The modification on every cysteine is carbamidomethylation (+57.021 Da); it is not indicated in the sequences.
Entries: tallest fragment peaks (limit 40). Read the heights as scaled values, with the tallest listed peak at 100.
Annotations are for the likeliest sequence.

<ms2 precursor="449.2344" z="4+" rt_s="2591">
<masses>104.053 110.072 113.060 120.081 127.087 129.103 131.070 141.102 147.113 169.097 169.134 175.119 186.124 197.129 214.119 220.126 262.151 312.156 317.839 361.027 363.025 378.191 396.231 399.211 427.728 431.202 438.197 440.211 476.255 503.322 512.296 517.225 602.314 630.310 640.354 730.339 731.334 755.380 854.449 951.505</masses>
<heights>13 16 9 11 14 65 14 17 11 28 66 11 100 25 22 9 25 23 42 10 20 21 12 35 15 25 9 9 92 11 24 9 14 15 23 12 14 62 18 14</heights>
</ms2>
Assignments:
* 175.119 = y1 +R
* 262.151 = y2 +S
* 399.211 = y3 +H
* 512.296 = y4 +L
* 640.354 = y5 +Q
* 755.380 = y6 +D
* 378.191 = y6^2+
* 854.449 = y7 +V
* 427.728 = y7^2+
* 951.505 = y8 +P
* 476.255 = y8^2+
* 317.839 = y8^3+
* 214.119 = b2 +NV
* 730.339 = b7
* 186.124 = a2
* 169.134 = int. PV-CO
* 197.129 = int. PV
* 312.156 = int. PVD
* 440.211 = int. PVDQ
* 110.072 = imm. H
Match: NVDGKESIPVDQLHSR
Chance of being right: 99%
Other candidates: -
Modifications: none | Molecular formula: C75H124N24O27 | Mass error: +1.0 ppm | Share of listed intensity explained: 66% | Bond coverage: 10 of 15 | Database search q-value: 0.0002 | Order not fixed by the main ion series: N1-V2, D3-S7

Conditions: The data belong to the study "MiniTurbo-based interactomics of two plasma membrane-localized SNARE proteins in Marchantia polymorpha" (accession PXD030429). The specimen is from Marchantia polymorpha. Streptavidin or Myc-Trap pulldown, on-bead trypsin digestion, stage-tip desalting; nanoLC C18 (EASY-nLC) coupled to Q Exactive (Plus), DDA Top10/Top15 HCD. For digestion, trypsin was used. Instrument and fragmentation method: Q Exactive, HCD.